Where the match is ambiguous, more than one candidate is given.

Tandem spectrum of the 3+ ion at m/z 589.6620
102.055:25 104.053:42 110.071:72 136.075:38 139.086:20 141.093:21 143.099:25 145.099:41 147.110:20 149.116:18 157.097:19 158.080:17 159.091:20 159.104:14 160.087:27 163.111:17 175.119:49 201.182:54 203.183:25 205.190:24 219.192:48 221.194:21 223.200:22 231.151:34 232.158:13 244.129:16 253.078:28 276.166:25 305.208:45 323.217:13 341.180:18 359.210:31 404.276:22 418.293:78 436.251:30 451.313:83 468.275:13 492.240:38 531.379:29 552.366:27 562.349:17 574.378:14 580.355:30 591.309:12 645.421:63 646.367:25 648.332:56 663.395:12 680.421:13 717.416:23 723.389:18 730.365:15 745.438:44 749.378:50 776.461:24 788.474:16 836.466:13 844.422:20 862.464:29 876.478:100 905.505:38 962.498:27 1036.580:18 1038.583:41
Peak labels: 102.055 Imm-E, 104.053 Imm-M, 175.119 y1, 244.129 internal GVS, 276.166 y2, 418.293 b1, 492.240 y4, 531.379 b2, 591.309 y5, 645.421 b3, 648.332 y6, 749.378 y7, 776.461 b4, 862.464 y8, 905.505 b5
Best candidate: (+304.21)-IINMELTGVSETR
ID confidence: 0.99
Other candidates: -
Molecular formula: C68[13C]7H131N20[15N]O25S
Explained intensity: 29%
Cleavages seen: 11 of 12
Organism: Penaeus vannamei
Measured neutral mass: 1765.964 Da
Order taken from the database: S10-E11

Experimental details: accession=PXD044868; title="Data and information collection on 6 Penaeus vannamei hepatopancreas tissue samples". Species sampled: Penaeus vannamei. Recorded for this sample: material: hepatopancreas; treatment: white spot syndrome virus infection; time: 12 h post infection. Digestion of the proteins employed trypsin. The measurements were made on Q Exactive HF.